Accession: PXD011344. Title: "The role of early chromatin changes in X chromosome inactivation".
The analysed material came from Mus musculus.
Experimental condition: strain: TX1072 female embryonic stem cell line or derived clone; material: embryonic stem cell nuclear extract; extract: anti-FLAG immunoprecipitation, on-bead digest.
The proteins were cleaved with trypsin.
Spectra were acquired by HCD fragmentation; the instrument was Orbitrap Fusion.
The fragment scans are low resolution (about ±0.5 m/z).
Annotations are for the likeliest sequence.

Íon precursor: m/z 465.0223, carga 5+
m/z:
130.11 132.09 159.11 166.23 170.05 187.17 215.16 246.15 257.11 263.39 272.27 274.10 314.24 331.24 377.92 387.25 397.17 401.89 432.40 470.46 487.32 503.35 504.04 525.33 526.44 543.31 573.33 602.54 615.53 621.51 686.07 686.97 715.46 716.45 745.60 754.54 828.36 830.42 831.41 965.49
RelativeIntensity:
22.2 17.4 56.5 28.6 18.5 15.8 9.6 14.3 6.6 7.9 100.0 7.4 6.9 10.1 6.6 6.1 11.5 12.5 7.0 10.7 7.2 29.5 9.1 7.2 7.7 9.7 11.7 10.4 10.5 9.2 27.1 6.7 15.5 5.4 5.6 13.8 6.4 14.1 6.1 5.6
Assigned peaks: 331.24 y2; 166.23 y2(2+); 543.31 y4; 272.27 y4(2+); 715.46 y6; 401.89 y7(2+); 470.46 y8(2+); 686.07 y13(2+); 754.54 y14(2+); 503.35 y14(3+); 573.33 y16(3+); 602.54 y17(3+); 621.51 y18(3+); 274.10 b2; 314.24 y2-NH3; 525.33 y4-H2O; 745.60 y14-H2O(2+); 246.15 a2; 432.40 a3; 159.11 Imm-W; 716.45 y6 isotope
Likeliest peptide: WSWGSPLHGSSSIHSGDPDRR
Assignment confidence: 0.99
Modified residues: none | Formula: C100H145N33O32 | Monoisotopic mass: 2320.0733 Da | Precursor error: +0.8 ppm | Bonds covered: 11 of 20 | Species: Mus musculus | Observed mass: 2320.075 Da